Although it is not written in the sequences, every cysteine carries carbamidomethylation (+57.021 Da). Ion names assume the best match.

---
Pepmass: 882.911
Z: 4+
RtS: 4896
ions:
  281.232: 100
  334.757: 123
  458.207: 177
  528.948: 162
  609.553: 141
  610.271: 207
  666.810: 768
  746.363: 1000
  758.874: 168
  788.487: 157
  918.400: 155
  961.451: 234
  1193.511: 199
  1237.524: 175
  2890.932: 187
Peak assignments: y8 (746.363) | y10 +NT (961.451) | b10 2+ (610.271) | b11 2+ +L (666.810) | b13 2+ +LA (758.874) | y18-NH3 2+ (918.400)
Possible identities:
#1 HSHVEQQCVNLLACPLQDSTSYNTPESGTAGK (low)
Precursor neutral mass: 3527.615 Da

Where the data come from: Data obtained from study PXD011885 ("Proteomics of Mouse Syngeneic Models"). The sample was obtained from Mus musculus. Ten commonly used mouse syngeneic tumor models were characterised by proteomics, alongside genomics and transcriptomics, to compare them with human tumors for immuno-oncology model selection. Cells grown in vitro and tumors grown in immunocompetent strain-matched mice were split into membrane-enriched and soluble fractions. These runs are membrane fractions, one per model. Recorded for this sample: strain: F9; tumor type: teratocarcinoma; extract: membrane-enriched fraction. Proteolytic enzyme: trypsin. The peptide ions were fragmented by HCD; the mass spectrometer was Q Exactive.